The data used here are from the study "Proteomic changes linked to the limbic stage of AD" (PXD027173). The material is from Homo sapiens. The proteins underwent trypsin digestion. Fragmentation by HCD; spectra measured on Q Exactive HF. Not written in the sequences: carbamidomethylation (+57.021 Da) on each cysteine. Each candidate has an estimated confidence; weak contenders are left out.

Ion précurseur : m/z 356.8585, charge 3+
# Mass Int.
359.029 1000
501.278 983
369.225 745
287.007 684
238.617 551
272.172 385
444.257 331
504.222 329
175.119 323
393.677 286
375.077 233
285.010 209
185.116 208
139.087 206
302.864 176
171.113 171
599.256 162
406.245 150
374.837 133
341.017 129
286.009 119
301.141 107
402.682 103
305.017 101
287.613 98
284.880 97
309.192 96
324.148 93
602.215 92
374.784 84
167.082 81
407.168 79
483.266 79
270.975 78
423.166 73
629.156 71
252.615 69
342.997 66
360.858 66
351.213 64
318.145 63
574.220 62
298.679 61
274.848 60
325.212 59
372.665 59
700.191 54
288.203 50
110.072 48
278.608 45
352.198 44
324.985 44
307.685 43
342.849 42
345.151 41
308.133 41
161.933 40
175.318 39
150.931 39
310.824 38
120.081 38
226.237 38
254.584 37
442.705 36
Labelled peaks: 175.119 y1, 185.116 y3²⁺, 252.615 b4²⁺, 272.172 y2, 301.141 b5²⁺, 309.192 b3-H3PO4, 351.213 y3-H2O, 352.198 y3-NH3, 369.225 y3, 406.245 b4-H3PO4, 407.168 b3, 504.222 b4
ID: KT(ph)PPPVPPR
Reliability: secure, 99%
Runners-up: none found
Modifications: phosphorylation on T2
Precursor neutral mass: 1067.554 Da